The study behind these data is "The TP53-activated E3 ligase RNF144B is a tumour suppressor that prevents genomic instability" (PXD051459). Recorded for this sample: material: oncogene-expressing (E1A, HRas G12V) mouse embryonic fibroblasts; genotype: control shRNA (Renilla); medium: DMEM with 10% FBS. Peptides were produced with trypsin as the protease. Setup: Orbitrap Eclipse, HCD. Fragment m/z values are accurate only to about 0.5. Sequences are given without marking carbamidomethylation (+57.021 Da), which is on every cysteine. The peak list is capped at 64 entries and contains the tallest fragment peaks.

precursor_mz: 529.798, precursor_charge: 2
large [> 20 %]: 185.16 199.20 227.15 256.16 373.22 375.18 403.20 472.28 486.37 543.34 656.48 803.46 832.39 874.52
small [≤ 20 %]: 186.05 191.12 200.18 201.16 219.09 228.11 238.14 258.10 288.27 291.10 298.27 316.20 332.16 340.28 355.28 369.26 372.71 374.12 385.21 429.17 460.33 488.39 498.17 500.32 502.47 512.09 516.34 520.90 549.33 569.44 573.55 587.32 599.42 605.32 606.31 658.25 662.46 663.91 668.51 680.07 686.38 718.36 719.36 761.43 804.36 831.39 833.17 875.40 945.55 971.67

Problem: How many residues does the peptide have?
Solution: 10 amino acid residues.

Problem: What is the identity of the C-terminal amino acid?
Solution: K (lysine).

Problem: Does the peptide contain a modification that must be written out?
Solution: No modifications to list.

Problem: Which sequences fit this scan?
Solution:
1. SPAFLAVPEK (0.99)

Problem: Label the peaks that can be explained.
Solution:
373.22	y3
656.48	y6
803.46	y7
874.52	y8
486.37	y9²⁺
185.16	b2
256.16	b3
543.34	y5
403.20	b4
375.18	a4
472.28	y4
587.32	b6
238.14	b3-H2O
516.34	b5
875.40	y8 M+1
520.90	precursor-H2O²⁺
804.36	y7 M+1
686.38	b7
355.28	y3-H2O
374.12	y3 M+1
668.51	b7-H2O
569.44	b6-H2O
385.21	b4-H2O
971.67	y9
258.10	y2-H2O

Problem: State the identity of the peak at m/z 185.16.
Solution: The ion b2 accounts for m/z 185.16: the first 2 residues (SP), charge 1+.

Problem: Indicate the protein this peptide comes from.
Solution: Alpha-2-macroglobulin (A2M, Q7SIH1, Bos taurus), residues 833 to 842.

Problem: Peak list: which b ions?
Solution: b2, b3, b4, b5, b6 and b7.

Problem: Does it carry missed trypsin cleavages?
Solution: No, none.